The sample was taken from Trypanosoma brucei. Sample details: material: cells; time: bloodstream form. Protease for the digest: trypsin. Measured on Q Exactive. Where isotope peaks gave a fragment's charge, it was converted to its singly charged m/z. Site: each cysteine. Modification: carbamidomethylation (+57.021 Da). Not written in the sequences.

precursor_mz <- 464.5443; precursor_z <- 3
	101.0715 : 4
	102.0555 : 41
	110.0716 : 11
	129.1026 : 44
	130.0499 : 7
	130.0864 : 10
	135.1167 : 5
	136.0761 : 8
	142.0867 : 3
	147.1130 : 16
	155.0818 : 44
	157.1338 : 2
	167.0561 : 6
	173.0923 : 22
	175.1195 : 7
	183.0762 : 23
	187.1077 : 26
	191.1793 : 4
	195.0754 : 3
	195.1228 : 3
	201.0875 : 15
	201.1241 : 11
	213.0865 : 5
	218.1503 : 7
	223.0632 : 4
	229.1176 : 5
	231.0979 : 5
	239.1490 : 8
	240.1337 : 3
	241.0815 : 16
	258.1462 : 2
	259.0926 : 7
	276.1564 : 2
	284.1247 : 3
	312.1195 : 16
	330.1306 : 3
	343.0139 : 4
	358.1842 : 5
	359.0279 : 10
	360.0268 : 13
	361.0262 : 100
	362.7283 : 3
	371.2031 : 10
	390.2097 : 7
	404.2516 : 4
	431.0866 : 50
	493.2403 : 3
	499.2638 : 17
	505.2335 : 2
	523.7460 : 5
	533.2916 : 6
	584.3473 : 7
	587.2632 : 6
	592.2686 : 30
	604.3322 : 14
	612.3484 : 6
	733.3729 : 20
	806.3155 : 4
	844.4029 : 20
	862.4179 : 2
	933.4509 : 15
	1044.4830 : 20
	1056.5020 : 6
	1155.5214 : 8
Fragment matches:
  147.1130 y1 +K
  276.1564 y2 +E
  404.2516 y3 +K
  533.2916 y4 +E
  604.3322 y5 +A
  733.3729 y6 +E
  862.4179 y7 +E
  933.4509 y8 +A
  201.0875 b2 +EA
  330.1306 b3 +E
  129.1026 y1-H2O
  130.0864 y1-NH3
  258.1462 y2-H2O
  358.1842 y6-H2O²⁺
  844.4029 y7-H2O
  1044.4830 y9-H2O
  587.2632 y10-H2O²⁺
  183.0762 b2-H2O
  312.1195 b3-H2O
  102.0555 a1
  173.0923 a2
Proposed peptide: EAEEAEEAEKEK - near certain, 99%
Elemental formula: C56H90N14O27; Theoretical neutral mass: 1390.6100 Da; Error: +0.8 ppm; Intensity explained: 38%; Source protein: Proteasome subunit alpha type (Tb07.26A24.1040, Q57X58); Neutral mass: 1390.611 Da; Order not shown by the fragments: E1-A2